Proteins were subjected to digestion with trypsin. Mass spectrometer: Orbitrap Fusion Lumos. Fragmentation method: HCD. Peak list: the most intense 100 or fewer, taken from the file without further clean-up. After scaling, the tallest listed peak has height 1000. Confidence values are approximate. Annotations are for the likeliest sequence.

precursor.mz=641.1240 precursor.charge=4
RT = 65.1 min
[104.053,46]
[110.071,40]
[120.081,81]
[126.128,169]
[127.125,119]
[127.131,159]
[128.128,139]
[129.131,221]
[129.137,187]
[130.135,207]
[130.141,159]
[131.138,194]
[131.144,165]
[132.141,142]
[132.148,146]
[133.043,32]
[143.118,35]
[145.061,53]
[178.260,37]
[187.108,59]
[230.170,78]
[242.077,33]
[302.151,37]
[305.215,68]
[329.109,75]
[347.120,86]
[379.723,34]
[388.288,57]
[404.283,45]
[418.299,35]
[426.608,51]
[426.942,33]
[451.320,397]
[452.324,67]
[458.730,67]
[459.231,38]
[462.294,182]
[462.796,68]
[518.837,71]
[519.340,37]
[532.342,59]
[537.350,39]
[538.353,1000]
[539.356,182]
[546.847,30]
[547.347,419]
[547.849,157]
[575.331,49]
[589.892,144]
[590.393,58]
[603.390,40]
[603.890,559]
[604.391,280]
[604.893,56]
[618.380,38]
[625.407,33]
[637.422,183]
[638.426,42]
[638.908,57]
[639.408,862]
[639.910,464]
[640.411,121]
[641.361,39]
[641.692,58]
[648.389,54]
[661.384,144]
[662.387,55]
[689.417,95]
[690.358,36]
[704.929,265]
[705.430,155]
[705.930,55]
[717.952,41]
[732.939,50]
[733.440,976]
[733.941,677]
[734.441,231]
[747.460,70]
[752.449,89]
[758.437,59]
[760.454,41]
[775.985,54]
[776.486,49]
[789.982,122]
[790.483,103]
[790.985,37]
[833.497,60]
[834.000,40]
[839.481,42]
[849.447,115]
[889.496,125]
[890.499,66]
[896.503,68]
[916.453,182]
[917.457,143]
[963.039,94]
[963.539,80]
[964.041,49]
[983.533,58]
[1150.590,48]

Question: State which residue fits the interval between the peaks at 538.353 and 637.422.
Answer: The residue matching the gap of 99.069 is valine (V), residue mass 99.068.

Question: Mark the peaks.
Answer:
* 538.353 = y_2+
* 733.440 = b_9++
* 639.408 = b_7++
* 733.941 = b_9++ isotope
* 603.890 = b_6++
* 639.910 = b_7++ isotope
* 547.347 = b_5++
* 451.320 = y_1+
* 604.391 = b_6++ isotope
* 704.929 = b_8++
* 734.441 = y_4-H2O+
* 129.131 = reporter
* 130.135 = reporter
* 131.138 = reporter
* 129.137 = reporter
* 637.422 = y_3+
* 462.294 = b_3++
* 539.356 = y_2+ isotope
* 126.128 = reporter
* 131.144 = reporter
* 130.141 = reporter
* 127.131 = reporter
* 547.849 = b_5++ isotope
* 705.430 = b_8++ isotope
* 132.148 = reporter
* 132.141 = reporter
* 128.128 = reporter
* 789.982 = b_10++
* 640.411 = b_7++ 2nd isotope
* 127.125 = reporter
* 790.483 = b_10++ isotope
* 963.039 = b_14++
* 752.449 = y_4+
* 347.120 = int SGSD
* 963.539 = b_14++ isotope
* 518.837 = b_4++
* 305.215 = cleaved tag
* 462.796 = b_3++ isotope
* 896.503 = y_6+
* 452.324 = y_1+ isotope
* 833.497 = b_11++
* 187.108 = int VS
* 983.533 = y_7+
* 604.893 = b_6++ 2nd isotope
* 705.930 = b_8++ 2nd isotope
* 145.061 = int SG
* 964.041 = b_14++ 2nd isotope
* 104.053 = immonium M
* 839.481 = y_5+
* 638.426 = y_3+ isotope
* 834.000 = b_11++ isotope
* 790.985 = b_10++ 2nd isotope
* 519.340 = b_4++ isotope

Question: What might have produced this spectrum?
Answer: (+304.21)-K(+304.21)ADIGIAMGISGSDVSK(+304.21) - 99%

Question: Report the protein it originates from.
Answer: Sodium/potassium-transporting ATPase subunit alpha-2 (Atp1a2, Q6PIE5), residues 724 to 740.

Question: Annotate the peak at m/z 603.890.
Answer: m/z 603.890 is labelled b_6++, which refers to the first 6 residues (KADIGI), charge 2+.

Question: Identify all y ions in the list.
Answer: y1, y2, y3, y4, y5, y6 and y7.